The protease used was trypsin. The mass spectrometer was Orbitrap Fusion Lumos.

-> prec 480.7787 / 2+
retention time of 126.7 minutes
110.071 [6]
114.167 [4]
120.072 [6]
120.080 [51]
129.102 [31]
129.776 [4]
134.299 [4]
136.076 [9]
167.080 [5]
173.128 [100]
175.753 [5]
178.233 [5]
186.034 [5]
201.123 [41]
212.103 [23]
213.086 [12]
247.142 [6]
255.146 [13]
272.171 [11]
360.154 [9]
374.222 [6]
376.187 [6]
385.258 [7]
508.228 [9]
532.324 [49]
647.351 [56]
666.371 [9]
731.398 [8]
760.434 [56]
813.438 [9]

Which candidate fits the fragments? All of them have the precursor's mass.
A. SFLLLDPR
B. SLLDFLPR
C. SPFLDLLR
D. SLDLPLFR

B fits best.

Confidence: almost certain, 99%
Ion assignments:
ion	m/z
y2+ +PR	272.171
y3+ +L	385.258
y4+ +F	532.324
y5+ +D	647.351
y6+ +L	760.434
b2+ +SL	201.123
y2-NH3+	255.146
a2+	173.128
int. LDF	376.187
imm. F	120.080